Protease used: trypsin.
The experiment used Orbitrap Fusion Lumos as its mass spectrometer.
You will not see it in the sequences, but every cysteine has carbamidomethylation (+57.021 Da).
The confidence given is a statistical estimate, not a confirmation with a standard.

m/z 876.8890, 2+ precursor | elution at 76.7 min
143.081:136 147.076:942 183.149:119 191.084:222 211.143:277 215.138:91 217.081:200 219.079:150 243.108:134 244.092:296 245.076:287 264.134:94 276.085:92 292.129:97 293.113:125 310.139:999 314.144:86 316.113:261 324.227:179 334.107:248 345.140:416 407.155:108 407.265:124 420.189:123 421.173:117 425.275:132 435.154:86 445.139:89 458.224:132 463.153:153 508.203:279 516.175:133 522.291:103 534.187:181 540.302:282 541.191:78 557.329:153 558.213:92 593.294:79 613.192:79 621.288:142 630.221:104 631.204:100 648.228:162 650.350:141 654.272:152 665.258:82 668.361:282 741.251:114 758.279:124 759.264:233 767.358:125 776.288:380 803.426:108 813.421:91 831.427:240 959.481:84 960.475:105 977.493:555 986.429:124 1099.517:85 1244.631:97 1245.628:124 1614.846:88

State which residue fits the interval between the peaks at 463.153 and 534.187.
The residue matching the gap of 71.034 is alanine (A), residue mass 71.037.

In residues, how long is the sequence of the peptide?
It has 15 residues.

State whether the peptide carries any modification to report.
No, none.

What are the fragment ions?
  147.076 y1
  310.139 y2
  654.272 y5
  767.358 y6
  977.493 y8
  219.079 b2
  334.107 b3
  463.153 b4
  534.187 b5
  648.228 b6
  776.288 b7
  986.429 b9
  1099.517 b10
  292.129 y2-H2O
  293.113 y2-NH3
  420.189 y3-H2O
  421.173 y3-NH3
  959.481 y8-H2O
  960.475 y8-NH3
  445.139 b4-H2O
  516.175 b5-H2O
  630.221 b6-H2O
  631.204 b6-NH3
  758.279 b7-H2O
  759.264 b7-NH3
  191.084 a2
  435.154 a4
  183.149 int(PL-CO)
  211.143 int(PL)
  215.138 int(LT)
  217.081 int(TD)
  243.108 int(NQ)
  244.092 int(DQ)
  245.076 int(DE)
  314.144 int(ANQ)
  316.113 int(DEA)
  324.227 int(PLL)
  345.140 int(TDQ)
  407.155 int(DQY)
  425.275 int(PLLT)
  458.224 int(LTDQ)
  508.203 int(TDQY)
  540.302 int(PLLTD)
  668.361 int(PLLTDQ)

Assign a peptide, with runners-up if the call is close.
SMDEANQPLLTDQYQ, probability 0.99